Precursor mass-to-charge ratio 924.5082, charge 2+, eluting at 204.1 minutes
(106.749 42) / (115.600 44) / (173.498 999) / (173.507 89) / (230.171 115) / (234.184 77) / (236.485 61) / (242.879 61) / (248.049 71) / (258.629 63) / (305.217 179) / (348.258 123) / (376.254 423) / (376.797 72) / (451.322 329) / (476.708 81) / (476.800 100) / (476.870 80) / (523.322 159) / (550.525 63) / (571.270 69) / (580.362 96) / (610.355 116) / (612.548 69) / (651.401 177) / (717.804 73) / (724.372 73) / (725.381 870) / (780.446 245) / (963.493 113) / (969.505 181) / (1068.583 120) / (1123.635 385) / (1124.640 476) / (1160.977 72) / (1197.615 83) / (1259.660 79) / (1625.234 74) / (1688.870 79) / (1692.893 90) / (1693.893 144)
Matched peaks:
451.322	y1 +K[TMTpro]
580.362	y2 +E
651.401	y3 +A
780.446	y4 +E
1123.635	y7 +PFV
376.254	b1 +[TMTpro]-A
523.322	b2 +F
610.355	b3 +S
725.381	b4 +D
969.505	b6 +PF
1197.615	b8 +VE
348.258	a1
305.217	intact tag
1124.640	y7+i
Top hit: [TMTpro]-AFSDPFVEAEK[TMTpro] - 0.99
Chemical formula: C73[13C]14H132N14[15N]4O25
Theoretical neutral mass: 1846.9962 Da
From protein: Heat shock 70 kDa protein 4 (Hspa4, Q61316)
Residues: 74-84
Residues whose order the peaks leave open: P5-F6

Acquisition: Taxonomy: Mus musculus. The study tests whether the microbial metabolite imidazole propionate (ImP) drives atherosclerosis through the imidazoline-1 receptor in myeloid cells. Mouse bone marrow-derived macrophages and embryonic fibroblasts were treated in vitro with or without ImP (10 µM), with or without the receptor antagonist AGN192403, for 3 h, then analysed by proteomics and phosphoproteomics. Digestion of the proteins employed trypsin. Instrument = Orbitrap Fusion; fragmentation = HCD.